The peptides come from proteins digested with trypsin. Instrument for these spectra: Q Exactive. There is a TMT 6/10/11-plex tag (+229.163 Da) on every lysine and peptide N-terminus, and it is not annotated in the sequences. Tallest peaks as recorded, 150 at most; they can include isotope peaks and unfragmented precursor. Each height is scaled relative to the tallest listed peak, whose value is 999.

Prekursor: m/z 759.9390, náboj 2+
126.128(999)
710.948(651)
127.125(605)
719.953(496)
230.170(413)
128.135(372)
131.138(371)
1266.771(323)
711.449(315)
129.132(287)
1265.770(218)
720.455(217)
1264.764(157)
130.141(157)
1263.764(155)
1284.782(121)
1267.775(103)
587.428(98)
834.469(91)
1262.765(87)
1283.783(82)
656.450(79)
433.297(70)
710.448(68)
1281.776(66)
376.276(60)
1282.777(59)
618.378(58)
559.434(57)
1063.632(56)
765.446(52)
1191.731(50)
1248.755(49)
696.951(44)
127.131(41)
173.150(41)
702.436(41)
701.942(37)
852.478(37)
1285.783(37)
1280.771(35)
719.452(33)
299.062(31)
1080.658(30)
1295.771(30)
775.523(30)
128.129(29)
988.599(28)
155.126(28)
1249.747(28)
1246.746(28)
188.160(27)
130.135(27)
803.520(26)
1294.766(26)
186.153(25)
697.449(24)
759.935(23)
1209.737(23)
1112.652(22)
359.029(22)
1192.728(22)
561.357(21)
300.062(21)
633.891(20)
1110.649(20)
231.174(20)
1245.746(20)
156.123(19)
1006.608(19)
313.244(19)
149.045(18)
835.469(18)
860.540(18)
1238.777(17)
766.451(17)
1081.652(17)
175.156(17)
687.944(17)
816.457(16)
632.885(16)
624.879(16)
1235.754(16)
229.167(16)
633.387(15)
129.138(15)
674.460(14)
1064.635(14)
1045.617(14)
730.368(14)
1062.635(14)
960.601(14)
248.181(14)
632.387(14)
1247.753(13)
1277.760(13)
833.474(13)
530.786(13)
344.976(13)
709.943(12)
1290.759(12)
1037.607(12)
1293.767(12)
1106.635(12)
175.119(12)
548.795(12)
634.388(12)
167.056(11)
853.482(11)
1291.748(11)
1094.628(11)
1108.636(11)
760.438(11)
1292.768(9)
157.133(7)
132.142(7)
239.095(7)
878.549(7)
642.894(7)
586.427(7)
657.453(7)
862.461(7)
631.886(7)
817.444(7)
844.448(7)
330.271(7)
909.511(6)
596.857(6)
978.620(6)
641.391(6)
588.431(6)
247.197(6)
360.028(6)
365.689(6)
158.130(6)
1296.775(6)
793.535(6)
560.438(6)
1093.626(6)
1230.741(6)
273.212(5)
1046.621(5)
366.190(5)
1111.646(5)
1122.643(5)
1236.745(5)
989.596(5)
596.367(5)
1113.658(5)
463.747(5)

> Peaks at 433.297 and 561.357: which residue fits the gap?
The separation is 128.060, consistent with glutamine (Q) at residue mass 128.059.

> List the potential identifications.
KS(ph)FGQGK
Assignment confidence: 99%

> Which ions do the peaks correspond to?
126.13 [tag reporter], 127.13 [tag reporter], 127.13 [tag reporter], 128.13 [tag reporter], 128.14 [tag reporter], 129.13 [tag reporter], 129.14 [tag reporter], 130.14 [tag reporter], 130.14 [tag reporter], 131.14 [tag reporter], 132.14 [tag reporter isotope], 230.17 [cleaved tag], 231.17 [cleaved tag isotope], 376.28 [y1+], 433.30 [y2+], 559.43 [a1+], 560.44 [a1+ isotope], 561.36 [y3+], 587.43 [b1+], 588.43 [b1+ isotope], 618.38 [y4+], 656.45 [b2-H3PO4+], 657.45 [b2-H3PO4+ isotope], 710.95 [parent-H3PO4++], 711.45 [parent-H3PO4++ isotope], 759.94 [parent++], 760.44 [parent++ isotope], 765.45 [y5+], 766.45 [y5+ isotope], 803.52 [b3-H3PO4+], 834.47 [y6-H3PO4+], 835.47 [y6-H3PO4+ isotope], 860.54 [b4-H3PO4+], 988.60 [b5-H3PO4+], 989.60 [b5-H3PO4+ isotope], 1045.62 [b6-H3PO4+], 1046.62 [b6-H3PO4+ isotope]

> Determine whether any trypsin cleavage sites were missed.
1; cleavage was missed after K1.

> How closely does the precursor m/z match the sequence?
theoretical_mz=759.9361; error=+3.9 ppm.

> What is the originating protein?
Polyadenylate-binding protein-interacting protein 11 (CID11, Q9LPI5), residues 149 to 155 (shared; other genes: 3).